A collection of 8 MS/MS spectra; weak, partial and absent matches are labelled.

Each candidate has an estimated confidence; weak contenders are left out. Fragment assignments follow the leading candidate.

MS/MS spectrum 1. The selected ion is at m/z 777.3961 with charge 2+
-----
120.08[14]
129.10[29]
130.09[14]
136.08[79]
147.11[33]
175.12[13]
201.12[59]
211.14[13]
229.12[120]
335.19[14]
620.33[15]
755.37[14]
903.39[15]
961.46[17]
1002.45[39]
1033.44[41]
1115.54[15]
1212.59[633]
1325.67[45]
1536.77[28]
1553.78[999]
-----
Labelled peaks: 1553.78: parent | 1212.59: y11 | 229.12: b2 | 201.12: a2 | 1325.67: y12 | 1002.45: y9 | 147.11: y1 | 129.10: y1-H2O | 903.39: y8 | 1115.54: y10 | 335.19: y3 | 130.09: y1-NH3 | 211.14: internal-LP
Sequence: DLLPLVEGC(cam)TVSTK, carrying a sodium ion in place of a proton (+21.982 Da) at an undetermined site (probable)

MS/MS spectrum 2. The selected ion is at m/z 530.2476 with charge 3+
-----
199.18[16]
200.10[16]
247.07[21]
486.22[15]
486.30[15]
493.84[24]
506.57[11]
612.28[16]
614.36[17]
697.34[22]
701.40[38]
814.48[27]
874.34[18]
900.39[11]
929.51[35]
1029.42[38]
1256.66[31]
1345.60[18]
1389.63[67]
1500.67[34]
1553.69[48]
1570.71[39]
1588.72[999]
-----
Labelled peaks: nothing assigned
Sequence: unknown

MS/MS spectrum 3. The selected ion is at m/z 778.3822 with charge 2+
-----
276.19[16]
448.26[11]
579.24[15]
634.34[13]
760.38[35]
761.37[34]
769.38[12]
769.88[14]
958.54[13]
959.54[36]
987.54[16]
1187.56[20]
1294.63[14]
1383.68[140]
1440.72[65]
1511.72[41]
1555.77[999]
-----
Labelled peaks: 1383.68: y12 | 1187.56: y10 | 769.88: parent-NH3++ | 769.38: parent-H2O++
Sequence: ATPVELDFSQVEKA and a sodium ion in place of a proton (+21.982 Da), position not fixed by the fragments (uncertain)

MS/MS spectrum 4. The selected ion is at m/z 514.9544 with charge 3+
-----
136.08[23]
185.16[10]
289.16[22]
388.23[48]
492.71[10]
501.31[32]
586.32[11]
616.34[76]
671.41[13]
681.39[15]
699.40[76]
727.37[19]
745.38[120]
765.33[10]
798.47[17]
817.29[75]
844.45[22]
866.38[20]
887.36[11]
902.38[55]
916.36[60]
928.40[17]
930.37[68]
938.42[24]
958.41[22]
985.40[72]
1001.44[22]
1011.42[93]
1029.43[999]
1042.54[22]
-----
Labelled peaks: 745.38: y6 | 699.40: b6 | 616.34: y5 | 388.23: y3 | 501.31: y4 | 844.45: y7 | 1042.54: b9 | 289.16: y2 | 727.37: y6-H2O | 798.47: b7 | 681.39: b6-H2O | 671.41: a6 | 586.32: b5
Sequence: (cam)-AKLESLVEDLVNR (uncertain); alternatively AK(cam)LESLVEDLVNR (outside chance); alternatively AKLE(cam)SLVEDLVNR (outside chance)

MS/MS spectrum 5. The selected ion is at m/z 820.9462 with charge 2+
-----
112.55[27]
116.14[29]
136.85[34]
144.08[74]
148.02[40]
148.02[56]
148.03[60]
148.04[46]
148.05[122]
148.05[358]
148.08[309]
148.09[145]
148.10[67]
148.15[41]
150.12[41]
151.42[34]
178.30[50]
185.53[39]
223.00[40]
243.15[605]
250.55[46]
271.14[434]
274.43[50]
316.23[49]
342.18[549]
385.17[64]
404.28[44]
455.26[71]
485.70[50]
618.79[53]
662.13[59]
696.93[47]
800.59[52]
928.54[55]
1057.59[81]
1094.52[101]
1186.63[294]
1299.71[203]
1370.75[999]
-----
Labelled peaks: 1370.75: y13 | 243.15: a2 | 342.18: b3 | 271.14: b2 | 1186.63: y11 | 1299.71: y12 | 1057.59: y10 | 144.08: a1 | 455.26: b4 | 928.54: y9
Sequence: (cam)-NVALEEQAVEAVLAK (outside chance)

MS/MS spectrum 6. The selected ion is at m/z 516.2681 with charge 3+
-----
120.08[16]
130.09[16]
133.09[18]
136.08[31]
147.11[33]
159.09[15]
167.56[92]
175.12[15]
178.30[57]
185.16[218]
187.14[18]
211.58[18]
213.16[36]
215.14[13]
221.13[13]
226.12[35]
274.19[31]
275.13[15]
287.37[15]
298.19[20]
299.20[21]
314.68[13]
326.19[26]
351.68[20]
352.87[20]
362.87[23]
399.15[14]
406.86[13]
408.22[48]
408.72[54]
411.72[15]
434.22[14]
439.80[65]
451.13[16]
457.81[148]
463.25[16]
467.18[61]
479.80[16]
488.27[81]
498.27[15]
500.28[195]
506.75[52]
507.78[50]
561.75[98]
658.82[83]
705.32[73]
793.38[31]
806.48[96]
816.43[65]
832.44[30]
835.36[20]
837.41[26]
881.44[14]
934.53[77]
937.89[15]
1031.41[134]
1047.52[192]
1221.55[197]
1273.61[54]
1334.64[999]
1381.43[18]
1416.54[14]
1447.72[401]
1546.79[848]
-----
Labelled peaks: 1334.64: y12 | 1546.79: parent | 1447.72: y13 | 185.16: a2 | 1221.55: y11 | 500.28: y4 | 1047.52: b10 | 561.75: y10++ | 658.82: y12-H2O++ | 1273.61: b12 | 213.16: b2 | 274.19: y2 | 175.12: y1
Sequence: VILVGNLGQDPEVR with a calcium ion in place of two protons (+37.947 Da) (unlocalised) (probable)

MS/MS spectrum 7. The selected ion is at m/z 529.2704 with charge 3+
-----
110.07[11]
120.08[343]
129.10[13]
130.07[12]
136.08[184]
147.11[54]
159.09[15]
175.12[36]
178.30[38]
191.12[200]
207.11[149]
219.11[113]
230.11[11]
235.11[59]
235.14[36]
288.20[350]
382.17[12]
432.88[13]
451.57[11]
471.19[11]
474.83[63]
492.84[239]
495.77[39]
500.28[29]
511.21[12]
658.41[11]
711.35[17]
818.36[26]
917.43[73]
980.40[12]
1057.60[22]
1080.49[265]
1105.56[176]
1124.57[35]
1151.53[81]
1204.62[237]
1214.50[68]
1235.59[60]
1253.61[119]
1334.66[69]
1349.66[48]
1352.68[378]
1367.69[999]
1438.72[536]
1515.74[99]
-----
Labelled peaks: 1367.69: y11 | 1438.72: y12 | 288.20: y2 | 120.08: immonium F | 1204.62: y10 | 191.12: a2 | 136.08: immonium Y | 1105.56: y9 | 207.11: internal-AY-CO | 219.11: b2 | 235.11: internal-AY | 175.12: y1 | 500.28: y4 | 711.35: y12-NH3++ | 382.17: b3
Sequence: FAYVDILQNPDIR and a sodium ion in place of a proton (+21.982 Da), position not fixed by the fragments (probable)

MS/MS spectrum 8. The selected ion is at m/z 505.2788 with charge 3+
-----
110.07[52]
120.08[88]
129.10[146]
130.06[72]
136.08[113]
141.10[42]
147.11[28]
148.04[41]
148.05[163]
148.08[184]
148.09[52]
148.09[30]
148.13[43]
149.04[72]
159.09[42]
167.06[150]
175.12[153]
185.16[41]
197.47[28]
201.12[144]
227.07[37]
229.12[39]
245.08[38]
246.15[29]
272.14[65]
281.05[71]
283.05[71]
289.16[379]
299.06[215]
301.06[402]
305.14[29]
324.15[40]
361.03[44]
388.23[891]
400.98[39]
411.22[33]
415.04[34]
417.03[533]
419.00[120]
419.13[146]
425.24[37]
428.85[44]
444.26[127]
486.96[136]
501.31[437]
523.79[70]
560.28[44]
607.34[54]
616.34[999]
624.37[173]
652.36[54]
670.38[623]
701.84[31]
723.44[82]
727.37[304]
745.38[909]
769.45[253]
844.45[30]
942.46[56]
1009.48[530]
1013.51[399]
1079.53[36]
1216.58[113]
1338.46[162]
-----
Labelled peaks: 616.34: y5 | 745.38: y6 | 388.23: y3 | 670.38: b6 | 501.31: y4 | 1013.51: b9 | 289.16: y2 | 727.37: y6-H2O | 769.45: b7 | 175.12: y1 | 201.12: internal-S(fo)L-CO | 272.14: y2-NH3 | 652.36: b6-H2O | 229.12: internal-S(fo)L | 245.08: internal-ES(fo) | 227.07: internal-ES(fo)-H2O | 425.24: b4-NH3 | 844.45: y7
Sequence: AKLES(fo)LVEDLVNR (favoured)

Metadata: Proteins were digested with trypsin. Note that the instrument was Orbitrap Fusion Lumos. Multiply charged fragments may be listed at their singly charged m/z, since the data were charge-deconvoluted.